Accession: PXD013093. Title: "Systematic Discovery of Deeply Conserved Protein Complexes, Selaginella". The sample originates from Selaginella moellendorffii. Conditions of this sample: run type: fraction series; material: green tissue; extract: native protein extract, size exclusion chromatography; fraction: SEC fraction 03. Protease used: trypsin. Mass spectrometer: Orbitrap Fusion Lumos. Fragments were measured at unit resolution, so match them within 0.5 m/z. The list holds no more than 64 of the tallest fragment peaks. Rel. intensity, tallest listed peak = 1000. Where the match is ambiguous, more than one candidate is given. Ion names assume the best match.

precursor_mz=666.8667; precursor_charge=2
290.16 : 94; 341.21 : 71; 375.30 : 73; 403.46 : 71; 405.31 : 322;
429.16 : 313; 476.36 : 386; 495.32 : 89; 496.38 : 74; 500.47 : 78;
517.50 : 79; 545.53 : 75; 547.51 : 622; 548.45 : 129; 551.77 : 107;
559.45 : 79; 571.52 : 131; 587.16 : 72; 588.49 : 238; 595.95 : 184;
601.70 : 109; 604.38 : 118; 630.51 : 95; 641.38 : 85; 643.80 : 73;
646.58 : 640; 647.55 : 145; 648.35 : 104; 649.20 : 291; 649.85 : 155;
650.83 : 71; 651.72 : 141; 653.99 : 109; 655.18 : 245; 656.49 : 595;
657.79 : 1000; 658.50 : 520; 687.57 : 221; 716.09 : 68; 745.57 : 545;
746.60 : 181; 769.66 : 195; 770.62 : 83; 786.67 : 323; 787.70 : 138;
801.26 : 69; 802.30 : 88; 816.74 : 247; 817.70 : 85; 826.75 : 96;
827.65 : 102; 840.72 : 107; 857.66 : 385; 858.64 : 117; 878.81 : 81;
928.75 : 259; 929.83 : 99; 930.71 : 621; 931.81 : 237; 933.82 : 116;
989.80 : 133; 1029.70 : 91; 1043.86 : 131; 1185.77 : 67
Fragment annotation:
- y3, 405.31
- y4, 476.36
- y5, 547.51
- y6, 646.58
- y7, 745.57
- y8, 816.74
- y9, 930.71
- y10, 1043.86
- y11^2, 595.95
- b4, 403.46
- b5, 517.50
- b6, 588.49
- b7, 687.57
- b8, 786.67
- b9, 857.66
- b10, 928.75
- b11, 1029.70
- y11-18^2, 587.16
- b5-17, 500.47
- b6-17, 571.52
- b8-17, 769.66
- b9-17, 840.72
- a4, 375.30
- precursor-18^2, 657.79
- y5 13C, 548.45
- y6 13C, 647.55
- y7 13C, 746.60
- b8-17 13C, 770.62
- b8 13C, 787.70
- y8 13C, 817.70
- b9 13C, 858.64
- b10 13C, 929.83
- y9 13C, 931.81
Suggested sequence: AAFINAVVAATER 99%
Modified residues: none
Error: -0.7 ppm
Matched intensity: 65%
Cleavages seen: 10 of 12